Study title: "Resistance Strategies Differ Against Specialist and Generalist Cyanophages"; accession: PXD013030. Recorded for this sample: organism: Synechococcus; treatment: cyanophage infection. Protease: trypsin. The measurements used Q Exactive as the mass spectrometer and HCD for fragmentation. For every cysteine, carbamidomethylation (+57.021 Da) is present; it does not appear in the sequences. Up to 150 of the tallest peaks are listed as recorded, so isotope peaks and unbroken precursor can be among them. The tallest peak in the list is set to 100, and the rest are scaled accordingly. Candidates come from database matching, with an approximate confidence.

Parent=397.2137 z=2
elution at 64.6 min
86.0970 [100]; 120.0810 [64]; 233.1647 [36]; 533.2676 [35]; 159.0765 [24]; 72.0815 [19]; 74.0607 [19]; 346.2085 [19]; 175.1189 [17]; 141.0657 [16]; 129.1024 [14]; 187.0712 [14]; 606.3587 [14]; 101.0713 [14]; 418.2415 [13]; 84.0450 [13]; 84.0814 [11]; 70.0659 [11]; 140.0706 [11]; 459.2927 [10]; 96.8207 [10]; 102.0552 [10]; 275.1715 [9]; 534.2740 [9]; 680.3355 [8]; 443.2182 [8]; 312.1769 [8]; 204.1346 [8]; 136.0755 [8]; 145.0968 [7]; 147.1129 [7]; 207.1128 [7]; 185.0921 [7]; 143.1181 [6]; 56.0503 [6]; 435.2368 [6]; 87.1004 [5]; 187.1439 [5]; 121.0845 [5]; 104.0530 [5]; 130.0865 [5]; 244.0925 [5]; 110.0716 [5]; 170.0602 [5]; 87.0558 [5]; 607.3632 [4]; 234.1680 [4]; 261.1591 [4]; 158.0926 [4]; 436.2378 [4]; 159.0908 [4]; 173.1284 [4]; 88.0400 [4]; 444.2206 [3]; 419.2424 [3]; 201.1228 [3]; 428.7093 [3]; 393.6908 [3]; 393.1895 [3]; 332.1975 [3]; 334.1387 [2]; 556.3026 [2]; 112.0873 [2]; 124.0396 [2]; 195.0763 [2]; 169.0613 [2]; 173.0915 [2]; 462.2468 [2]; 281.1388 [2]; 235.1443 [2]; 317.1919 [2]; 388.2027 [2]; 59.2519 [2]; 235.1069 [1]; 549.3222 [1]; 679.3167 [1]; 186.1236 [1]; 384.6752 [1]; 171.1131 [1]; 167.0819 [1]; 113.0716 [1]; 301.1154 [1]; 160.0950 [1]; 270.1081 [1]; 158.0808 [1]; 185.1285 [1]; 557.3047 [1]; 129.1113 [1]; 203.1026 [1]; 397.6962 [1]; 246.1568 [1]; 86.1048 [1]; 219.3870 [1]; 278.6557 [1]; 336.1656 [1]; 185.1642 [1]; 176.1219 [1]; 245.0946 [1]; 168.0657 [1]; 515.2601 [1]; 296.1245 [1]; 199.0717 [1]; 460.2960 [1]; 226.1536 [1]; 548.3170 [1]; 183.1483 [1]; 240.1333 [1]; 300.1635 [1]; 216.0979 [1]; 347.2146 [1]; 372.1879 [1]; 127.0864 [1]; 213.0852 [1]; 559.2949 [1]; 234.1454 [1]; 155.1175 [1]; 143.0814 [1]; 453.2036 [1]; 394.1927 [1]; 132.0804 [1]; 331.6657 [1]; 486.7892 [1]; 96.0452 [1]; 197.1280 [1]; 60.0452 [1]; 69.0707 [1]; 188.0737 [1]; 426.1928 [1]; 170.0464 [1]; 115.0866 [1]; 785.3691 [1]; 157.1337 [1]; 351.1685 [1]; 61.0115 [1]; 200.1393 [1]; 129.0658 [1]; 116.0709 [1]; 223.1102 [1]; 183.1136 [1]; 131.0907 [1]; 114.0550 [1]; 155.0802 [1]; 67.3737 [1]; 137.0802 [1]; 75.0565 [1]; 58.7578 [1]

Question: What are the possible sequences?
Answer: LFDTAAR
P(correct): 99%

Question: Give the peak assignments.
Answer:
74.0607,imm. T
86.0970,imm. L/I
87.1004,imm. L/I 13C
88.0400,imm. D
112.0873,imm. R-17
115.0866,internal AA-28
120.0810,imm. F
121.0845,imm. F 13C
143.0814,internal AA
145.0968,internal TA-28
155.0802,internal TA-18
158.0926,y_1-17
173.0915,internal TA
175.1189,y_1
176.1219,y_1 13C
233.1647,a_2
234.1680,a_2 13C
246.1568,y_2
261.1591,b_2
300.1635,y_3-17
317.1919,y_3
331.6657,y_6-18(2+)
388.2027,precursor-18(2+)
418.2415,y_4
419.2424,y_4 13C
515.2601,y_5-18
533.2676,y_5
534.2740,y_5 13C
680.3355,y_6

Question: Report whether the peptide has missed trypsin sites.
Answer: No, none.